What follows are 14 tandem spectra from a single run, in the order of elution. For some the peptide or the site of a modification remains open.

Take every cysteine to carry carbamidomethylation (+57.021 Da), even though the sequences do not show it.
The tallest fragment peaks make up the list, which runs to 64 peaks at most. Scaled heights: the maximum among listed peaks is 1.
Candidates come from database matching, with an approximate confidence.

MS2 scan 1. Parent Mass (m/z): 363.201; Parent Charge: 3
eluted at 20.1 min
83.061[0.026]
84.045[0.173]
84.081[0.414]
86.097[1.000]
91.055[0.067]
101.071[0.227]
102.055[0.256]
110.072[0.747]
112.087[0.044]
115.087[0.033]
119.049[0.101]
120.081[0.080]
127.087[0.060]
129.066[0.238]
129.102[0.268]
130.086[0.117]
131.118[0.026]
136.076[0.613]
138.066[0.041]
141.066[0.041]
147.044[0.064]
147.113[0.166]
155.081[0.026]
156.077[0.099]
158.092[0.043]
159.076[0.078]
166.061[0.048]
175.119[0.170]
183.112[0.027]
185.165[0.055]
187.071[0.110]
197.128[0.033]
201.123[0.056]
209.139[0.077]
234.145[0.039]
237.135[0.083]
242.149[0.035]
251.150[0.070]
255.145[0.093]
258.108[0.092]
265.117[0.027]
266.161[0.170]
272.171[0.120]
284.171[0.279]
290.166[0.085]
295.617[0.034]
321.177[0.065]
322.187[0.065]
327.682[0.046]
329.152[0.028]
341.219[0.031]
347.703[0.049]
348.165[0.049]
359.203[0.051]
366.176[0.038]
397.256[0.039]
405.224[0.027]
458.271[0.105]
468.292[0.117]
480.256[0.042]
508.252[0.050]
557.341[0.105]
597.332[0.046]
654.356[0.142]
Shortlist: not identified

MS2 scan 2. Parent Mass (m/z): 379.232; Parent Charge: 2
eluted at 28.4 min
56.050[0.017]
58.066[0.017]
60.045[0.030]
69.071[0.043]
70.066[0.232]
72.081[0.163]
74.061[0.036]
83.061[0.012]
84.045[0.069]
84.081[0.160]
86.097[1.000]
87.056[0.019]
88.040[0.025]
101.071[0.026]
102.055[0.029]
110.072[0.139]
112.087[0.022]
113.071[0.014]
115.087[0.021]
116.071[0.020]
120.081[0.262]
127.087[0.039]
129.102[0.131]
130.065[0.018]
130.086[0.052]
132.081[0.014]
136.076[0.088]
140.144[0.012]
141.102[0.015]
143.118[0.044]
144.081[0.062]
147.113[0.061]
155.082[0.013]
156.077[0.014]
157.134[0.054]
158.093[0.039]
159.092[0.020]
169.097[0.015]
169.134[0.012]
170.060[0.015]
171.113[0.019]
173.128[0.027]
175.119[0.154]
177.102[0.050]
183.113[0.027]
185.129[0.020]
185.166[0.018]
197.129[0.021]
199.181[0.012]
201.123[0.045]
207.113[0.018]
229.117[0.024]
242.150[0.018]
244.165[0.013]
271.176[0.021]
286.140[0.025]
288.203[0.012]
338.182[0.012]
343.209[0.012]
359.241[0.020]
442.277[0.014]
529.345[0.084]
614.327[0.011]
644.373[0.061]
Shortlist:
#1 IDGLALR | 0.85
Assigned peaks:
- imm(L/I), 86.097
- imm(D), 88.040
- imm(R-NH3), 112.087
- y1-NH3, 158.093
- y1, 175.119
- a2, 201.123
- b2, 229.117
- internal GLA, 242.150
- y2-NH3, 271.176
- b3, 286.140
- y2, 288.203
- y3, 359.241
- y5, 529.345
- y6, 644.373

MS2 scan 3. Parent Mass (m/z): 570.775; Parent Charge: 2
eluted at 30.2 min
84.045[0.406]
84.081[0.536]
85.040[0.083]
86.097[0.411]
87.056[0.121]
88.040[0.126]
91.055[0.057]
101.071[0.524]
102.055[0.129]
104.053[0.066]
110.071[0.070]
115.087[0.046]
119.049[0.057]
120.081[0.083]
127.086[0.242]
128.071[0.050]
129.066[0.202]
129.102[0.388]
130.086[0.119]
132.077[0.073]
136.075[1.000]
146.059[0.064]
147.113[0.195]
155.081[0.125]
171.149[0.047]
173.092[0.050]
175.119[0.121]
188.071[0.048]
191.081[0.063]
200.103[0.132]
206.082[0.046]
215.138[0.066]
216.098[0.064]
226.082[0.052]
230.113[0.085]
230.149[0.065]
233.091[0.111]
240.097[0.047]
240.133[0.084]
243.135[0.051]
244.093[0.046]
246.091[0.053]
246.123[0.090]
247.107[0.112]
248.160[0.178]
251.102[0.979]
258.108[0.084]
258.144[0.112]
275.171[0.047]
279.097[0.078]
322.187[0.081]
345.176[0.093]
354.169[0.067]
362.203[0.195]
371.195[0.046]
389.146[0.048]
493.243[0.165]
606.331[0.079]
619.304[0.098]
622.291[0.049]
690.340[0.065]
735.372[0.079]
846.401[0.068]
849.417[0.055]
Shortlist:
#1 QYNLNGEFR | 0.75
Assigned peaks:
- imm(E-H2O), 84.045
- imm(L/I), 86.097
- imm(N), 87.056
- a1, 101.071
- imm(E), 102.055
- imm(F), 120.081
- imm(Y), 136.075
- y1, 175.119
- y2, 322.187
- b3-NH3, 389.146
- y5, 622.291
- y6, 735.372
- y7, 849.417

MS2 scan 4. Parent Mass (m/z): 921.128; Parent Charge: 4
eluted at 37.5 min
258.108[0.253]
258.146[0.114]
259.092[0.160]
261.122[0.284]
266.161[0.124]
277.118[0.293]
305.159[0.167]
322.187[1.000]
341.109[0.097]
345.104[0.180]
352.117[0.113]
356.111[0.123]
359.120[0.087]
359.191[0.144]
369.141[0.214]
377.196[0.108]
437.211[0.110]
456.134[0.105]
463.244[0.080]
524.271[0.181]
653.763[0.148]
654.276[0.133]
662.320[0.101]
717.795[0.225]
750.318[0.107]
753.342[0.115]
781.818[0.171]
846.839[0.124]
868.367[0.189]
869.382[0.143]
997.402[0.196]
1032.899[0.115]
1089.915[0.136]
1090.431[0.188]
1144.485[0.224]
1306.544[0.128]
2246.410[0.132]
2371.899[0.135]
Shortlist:
#1 HKEHEEEEEQEQEEDENPYVFEDNDFETK | 0.90
Assigned peaks:
- b2, 266.161
- internal DEN-H2O, 341.109
- internal DND, 345.104
- internal DEN, 359.120
- y3-H2O, 359.191
- y3, 377.196
- y4, 524.271
- b11²⁺, 717.795
- y6, 753.342
- b12²⁺, 781.818
- y7, 868.367
- y8, 997.402
- b16²⁺, 1032.899
- b17²⁺, 1089.915
- y9, 1144.485

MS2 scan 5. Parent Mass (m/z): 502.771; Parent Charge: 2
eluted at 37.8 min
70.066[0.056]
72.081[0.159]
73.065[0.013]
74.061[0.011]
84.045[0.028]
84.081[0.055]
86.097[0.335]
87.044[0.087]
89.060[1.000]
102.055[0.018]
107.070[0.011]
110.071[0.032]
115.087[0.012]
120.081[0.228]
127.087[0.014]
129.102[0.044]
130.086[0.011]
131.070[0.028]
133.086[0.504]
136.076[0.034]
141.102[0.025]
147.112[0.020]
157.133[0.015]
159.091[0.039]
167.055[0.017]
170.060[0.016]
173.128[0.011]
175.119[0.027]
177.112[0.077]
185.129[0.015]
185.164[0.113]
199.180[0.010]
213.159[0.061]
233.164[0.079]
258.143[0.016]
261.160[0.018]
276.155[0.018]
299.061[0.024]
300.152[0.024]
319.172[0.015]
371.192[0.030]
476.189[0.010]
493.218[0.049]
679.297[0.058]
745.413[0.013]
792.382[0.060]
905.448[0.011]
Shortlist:
#1 VLLWCGTR | 0.85
Assigned peaks:
- imm(V), 72.081
- imm(T), 74.061
- imm(L/I), 86.097
- imm(W), 159.091
- y1, 175.119
- a2, 185.164
- b2, 213.159
- y4-NH3, 476.189
- y4, 493.218
- y5, 679.297
- y6, 792.382

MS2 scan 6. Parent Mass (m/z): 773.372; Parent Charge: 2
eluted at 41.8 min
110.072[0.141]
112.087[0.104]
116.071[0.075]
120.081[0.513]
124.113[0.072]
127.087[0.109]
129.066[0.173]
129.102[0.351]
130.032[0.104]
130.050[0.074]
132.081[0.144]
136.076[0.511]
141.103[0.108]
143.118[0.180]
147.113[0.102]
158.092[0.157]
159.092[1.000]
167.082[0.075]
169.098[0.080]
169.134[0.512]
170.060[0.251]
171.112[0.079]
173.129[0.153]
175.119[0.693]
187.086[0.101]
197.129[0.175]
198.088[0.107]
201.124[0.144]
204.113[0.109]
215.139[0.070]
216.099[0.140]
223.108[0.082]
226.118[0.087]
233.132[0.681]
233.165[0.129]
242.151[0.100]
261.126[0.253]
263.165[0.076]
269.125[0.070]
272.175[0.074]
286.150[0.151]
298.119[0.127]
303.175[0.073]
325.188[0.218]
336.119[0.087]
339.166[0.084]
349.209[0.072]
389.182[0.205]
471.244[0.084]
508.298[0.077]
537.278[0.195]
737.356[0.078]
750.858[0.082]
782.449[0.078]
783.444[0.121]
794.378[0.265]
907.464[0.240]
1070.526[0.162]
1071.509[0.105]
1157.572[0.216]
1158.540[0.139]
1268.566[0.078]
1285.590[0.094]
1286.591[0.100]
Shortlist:
#1 M(ox)LQSYLGAESFQR | 0.99
Assigned peaks:
- imm(R-NH3), 112.087
- imm(F), 120.081
- imm(Y), 136.076
- y1-NH3, 158.092
- y1, 175.119
- b2-CH4SO, 197.129
- a2, 233.132
- internal LGA, 242.151
- b2, 261.126
- y2-NH3, 286.150
- y2, 303.175
- b3-CH4SO, 325.188
- b3, 389.182
- y4, 537.278
- y6, 737.356
- y7, 794.378
- y8, 907.464
- y9, 1070.526

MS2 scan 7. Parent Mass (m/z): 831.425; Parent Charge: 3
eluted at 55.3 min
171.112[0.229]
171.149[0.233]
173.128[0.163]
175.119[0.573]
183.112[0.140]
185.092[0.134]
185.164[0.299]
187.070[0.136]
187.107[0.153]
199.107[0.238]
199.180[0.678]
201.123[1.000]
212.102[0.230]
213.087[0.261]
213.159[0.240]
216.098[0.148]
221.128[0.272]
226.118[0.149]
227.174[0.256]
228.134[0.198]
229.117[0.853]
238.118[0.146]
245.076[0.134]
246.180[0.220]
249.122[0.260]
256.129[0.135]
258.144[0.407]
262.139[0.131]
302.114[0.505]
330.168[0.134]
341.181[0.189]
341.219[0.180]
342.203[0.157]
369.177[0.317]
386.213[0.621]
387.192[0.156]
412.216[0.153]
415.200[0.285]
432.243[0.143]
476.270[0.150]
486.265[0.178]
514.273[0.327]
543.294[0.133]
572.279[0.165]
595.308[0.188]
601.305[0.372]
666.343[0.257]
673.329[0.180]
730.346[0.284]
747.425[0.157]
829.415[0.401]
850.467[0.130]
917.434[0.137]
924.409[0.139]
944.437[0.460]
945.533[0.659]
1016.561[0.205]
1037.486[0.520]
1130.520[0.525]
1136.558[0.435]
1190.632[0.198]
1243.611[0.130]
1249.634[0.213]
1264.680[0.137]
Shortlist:
#1 IVATHTDSPDVLIWDVESQPNR | 0.90
Assigned peaks:
- y1, 175.119
- a2, 185.164
- b2, 213.159
- y3, 386.213
- internal IWD, 415.200
- y4, 514.273
- y5, 601.305
- y6, 730.346
- y7, 829.415
- y8, 944.437
- b10, 1037.486
- y9, 1130.520
- b11, 1136.558
- y10, 1243.611
- b12, 1249.634

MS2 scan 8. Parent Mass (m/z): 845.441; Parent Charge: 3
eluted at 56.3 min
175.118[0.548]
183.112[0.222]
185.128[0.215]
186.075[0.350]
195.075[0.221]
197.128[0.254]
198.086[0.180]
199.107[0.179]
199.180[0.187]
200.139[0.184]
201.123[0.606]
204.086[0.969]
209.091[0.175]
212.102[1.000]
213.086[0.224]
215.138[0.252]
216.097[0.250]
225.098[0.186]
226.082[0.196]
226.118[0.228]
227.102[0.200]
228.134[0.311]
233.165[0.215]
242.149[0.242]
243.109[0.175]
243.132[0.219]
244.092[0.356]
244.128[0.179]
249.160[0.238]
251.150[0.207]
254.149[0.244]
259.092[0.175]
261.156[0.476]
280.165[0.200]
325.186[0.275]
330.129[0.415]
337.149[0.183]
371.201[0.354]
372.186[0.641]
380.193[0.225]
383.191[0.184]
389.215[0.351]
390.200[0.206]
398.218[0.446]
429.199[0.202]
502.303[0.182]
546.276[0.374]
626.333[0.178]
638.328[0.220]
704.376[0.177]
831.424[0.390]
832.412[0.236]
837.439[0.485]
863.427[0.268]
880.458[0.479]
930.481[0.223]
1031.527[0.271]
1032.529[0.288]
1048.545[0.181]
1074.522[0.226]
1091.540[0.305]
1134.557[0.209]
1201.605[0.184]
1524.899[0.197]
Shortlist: no peptide assigned

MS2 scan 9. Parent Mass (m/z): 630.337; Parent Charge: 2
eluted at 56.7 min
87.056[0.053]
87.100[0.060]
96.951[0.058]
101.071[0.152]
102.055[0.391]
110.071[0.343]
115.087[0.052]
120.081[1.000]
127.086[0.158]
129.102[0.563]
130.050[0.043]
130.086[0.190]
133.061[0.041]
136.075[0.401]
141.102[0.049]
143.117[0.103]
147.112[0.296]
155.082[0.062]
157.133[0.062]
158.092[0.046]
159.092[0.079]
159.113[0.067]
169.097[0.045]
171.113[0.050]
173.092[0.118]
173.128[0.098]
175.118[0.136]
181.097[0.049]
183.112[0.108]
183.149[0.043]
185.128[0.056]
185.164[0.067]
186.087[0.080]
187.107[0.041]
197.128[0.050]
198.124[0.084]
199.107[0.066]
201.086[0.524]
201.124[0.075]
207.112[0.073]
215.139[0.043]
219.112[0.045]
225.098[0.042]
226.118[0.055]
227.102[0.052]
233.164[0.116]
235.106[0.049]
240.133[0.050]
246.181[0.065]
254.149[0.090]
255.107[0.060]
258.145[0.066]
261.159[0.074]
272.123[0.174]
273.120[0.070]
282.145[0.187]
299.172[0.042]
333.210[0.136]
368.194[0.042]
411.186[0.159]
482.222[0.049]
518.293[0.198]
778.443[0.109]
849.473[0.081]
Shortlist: no confident match

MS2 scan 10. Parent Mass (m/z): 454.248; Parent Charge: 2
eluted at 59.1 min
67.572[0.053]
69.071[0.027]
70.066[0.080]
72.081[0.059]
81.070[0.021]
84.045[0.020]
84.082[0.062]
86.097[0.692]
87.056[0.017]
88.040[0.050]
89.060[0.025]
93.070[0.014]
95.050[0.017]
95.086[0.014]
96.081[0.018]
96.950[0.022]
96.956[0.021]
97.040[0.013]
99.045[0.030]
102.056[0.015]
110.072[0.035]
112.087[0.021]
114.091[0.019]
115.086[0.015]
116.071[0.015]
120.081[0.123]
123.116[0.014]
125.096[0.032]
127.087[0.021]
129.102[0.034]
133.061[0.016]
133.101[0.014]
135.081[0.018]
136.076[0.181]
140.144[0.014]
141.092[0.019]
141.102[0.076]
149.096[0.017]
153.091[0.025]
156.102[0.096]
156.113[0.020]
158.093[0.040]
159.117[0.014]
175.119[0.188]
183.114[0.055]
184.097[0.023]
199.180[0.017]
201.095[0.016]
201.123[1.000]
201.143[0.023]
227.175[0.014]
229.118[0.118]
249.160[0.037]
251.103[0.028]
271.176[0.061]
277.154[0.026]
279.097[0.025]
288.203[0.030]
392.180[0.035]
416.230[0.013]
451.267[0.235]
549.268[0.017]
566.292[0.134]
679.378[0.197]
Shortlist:
#1 DILDYLR | 0.80
Assigned peaks:
- imm(L/I), 86.097
- a1, 88.040
- imm(R-NH3), 112.087
- imm(Y), 136.076
- y1-NH3, 158.093
- y1, 175.119
- internal IL-CO, 199.180
- a2, 201.123
- internal IL, 227.175
- b2, 229.118
- internal YL-CO, 249.160
- internal DY-CO, 251.103
- y2-NH3, 271.176
- internal YL, 277.154
- internal DY, 279.097
- y2, 288.203
- internal LDY, 392.180
- y3, 451.267
- y4-NH3, 549.268
- y4, 566.292
- y5, 679.378

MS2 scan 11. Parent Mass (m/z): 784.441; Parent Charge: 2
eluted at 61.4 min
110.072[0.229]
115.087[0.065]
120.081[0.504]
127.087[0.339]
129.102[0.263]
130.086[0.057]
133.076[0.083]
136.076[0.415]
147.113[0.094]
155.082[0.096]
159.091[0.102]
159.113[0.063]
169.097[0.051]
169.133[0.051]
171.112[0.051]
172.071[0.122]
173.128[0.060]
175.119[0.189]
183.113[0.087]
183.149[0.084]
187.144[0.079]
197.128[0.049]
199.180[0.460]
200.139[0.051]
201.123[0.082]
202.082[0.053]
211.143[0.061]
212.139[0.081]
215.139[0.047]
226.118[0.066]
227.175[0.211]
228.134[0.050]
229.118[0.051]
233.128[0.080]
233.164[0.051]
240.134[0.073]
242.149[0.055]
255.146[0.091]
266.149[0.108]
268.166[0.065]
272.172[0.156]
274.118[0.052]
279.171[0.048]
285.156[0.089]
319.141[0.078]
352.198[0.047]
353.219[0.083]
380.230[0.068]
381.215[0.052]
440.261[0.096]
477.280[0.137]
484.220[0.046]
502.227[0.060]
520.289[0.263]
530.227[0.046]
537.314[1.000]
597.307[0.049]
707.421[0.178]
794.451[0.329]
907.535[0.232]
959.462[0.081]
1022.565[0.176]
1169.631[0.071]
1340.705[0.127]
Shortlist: unknown
Several fragments fit a peptide of similar m/z: LLGNFDLSGIPPAPR/2 at m/z 783.94, with y1 175.119, b2 227.175, y2 272.172, y4 440.261, y5 537.314, y7 707.421, y8 794.451, y9 907.535, y10 1022.565, y11 1169.631, y13 1340.705

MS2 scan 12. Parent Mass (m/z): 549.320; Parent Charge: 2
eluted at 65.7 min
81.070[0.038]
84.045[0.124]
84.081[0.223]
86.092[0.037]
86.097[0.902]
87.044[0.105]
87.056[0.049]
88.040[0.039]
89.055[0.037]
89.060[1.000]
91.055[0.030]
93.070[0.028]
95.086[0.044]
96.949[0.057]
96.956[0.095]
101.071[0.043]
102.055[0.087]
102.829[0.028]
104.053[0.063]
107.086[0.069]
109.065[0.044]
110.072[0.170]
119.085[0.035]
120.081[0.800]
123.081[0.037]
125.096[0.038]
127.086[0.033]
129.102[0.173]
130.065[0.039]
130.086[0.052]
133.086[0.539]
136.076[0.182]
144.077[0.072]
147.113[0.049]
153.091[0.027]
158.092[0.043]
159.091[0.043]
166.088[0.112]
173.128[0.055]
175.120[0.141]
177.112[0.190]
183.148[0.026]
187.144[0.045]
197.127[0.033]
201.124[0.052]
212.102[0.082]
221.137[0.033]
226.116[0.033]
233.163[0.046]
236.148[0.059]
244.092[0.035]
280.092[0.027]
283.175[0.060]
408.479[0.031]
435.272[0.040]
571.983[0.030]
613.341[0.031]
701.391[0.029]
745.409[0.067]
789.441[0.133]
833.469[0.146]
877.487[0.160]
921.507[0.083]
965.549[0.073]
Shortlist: no confident match

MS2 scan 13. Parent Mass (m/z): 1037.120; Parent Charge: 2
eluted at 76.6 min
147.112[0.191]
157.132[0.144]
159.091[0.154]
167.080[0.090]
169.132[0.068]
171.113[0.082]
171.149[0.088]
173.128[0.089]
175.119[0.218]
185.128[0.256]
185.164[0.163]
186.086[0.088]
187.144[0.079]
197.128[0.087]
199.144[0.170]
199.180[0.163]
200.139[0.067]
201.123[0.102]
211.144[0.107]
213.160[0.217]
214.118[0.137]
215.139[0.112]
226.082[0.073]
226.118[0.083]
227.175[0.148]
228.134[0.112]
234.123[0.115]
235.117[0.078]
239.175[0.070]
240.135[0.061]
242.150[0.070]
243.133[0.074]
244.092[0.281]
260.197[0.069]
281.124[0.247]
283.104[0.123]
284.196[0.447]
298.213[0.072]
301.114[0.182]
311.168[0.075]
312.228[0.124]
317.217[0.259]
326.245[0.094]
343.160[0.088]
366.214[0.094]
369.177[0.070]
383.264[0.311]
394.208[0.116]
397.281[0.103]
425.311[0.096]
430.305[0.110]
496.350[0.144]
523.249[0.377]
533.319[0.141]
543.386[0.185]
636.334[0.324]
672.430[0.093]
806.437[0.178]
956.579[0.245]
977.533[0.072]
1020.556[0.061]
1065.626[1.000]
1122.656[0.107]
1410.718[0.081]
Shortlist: no reliable match

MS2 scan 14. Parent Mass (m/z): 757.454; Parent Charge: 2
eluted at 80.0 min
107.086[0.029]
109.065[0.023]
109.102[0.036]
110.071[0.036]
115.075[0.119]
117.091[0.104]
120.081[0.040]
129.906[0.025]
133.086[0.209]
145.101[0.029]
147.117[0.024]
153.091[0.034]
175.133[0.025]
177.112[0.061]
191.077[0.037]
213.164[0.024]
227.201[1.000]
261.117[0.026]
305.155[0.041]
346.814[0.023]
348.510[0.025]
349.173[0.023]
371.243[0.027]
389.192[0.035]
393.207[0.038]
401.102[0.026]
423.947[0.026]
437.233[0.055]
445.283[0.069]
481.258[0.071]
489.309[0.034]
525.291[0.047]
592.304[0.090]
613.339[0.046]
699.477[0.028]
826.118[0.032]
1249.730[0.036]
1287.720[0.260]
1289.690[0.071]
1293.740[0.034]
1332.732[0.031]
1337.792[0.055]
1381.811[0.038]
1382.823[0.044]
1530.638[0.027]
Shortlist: unidentified

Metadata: Proteins were cut into peptides with trypsin. Fragmentation technique: HCD.